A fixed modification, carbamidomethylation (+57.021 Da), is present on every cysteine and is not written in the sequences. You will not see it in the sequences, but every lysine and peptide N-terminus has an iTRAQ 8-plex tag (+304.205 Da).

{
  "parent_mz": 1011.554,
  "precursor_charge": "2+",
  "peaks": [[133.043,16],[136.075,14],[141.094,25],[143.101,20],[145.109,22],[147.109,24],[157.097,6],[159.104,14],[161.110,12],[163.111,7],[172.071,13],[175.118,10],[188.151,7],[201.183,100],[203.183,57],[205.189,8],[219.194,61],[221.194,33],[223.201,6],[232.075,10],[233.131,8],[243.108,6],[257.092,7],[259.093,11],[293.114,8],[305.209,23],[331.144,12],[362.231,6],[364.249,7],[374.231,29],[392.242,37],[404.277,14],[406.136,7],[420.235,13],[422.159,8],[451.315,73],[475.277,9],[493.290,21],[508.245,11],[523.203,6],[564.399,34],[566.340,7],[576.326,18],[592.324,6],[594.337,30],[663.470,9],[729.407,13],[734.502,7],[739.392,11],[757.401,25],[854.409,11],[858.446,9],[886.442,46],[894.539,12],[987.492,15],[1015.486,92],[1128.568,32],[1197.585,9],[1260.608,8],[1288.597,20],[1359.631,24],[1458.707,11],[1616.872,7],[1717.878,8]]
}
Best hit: STTYEEICAVIK, probability 0.99
Modified residues: only the fixed ones; Chemical formula: C75[13C]14H148N20[15N]2O28S; Intensity explained: 54%; Bonds covered: 11 of 11; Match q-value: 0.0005; From protein: Glyceraldehyde-3-phosphate dehydrogenase (GapC1, Q9M7R4); Location: 291-302; Taxon: Phaeodactylum tricornutum; Precursor neutral mass: 2021.093 Da; Order not fixed by the main ion series: none
Peak assignments: 451.315 [y1] | 564.399 [y2] | 663.470 [y3] | 734.502 [y4] | 894.539 [y5] | 392.242 [b1] | 493.290 [b2] | 594.337 [b3] | 757.401 [b4] | 886.442 [b5] | 1015.486 [b6] | 1128.568 [b7] | 1288.597 [b8] | 1359.631 [b9] | 1458.707 [b10] | 475.277 [b2-H2O] | 576.326 [b3-H2O] | 739.392 [b4-H2O] | 364.249 [a1] | 566.340 [a3] | 729.407 [a4] | 858.446 [a5] | 987.492 [a6] | 1260.608 [a8] | 232.075 [int(CA)] | 259.093 [int(EE)] | 293.114 [int(YE)] | 331.144 [int(CAV)] | 523.203 [int(TYEE)] | 133.043 [Imm-C(cam)] | 136.075 [Imm-Y] | 305.209 [tag ion]

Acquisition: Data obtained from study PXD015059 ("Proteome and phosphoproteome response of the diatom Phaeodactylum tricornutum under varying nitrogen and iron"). Origin (species): Phaeodactylum tricornutum. The sample: material: cells. Protein cleavage by trypsin. Measured on LTQ Orbitrap Velos.